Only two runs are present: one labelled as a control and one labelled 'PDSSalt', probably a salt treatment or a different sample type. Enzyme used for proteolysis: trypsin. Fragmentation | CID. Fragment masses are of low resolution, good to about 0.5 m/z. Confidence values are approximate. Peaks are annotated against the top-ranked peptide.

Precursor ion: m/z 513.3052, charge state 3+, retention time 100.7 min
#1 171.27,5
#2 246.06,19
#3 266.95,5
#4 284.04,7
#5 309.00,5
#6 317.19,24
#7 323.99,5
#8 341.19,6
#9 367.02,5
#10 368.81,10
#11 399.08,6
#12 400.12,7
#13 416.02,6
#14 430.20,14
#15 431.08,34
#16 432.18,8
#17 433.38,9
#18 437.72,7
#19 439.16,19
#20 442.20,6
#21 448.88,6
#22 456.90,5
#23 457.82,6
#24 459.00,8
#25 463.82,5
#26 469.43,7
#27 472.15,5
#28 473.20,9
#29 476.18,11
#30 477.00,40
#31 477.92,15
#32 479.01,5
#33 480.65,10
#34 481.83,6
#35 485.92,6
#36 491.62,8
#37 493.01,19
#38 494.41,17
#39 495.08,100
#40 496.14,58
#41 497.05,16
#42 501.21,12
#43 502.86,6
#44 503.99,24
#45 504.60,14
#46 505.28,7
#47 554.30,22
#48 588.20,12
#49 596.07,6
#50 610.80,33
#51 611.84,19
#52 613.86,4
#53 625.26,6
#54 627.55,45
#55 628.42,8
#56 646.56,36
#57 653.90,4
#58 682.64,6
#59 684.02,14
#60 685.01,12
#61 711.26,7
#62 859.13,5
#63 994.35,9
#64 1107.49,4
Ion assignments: 246.06 y2; 317.19 y3; 430.20 y4; 457.82 y8^2+; 627.55 y11^2+; 684.02 y12^2+; 284.04 b3; 368.81 b7^2+; 433.38 b8^2+; 994.35 b9; 1107.49 b10; 554.30 b10^2+; 610.80 b11^2+; 646.56 b12^2+
First choice: GILPEILEELLAAR via the M+1 peak, probability 0.90
Elemental formula: C70H121N17O21
Calculated mass: 1535.8923 Da
Intensity explained: 29%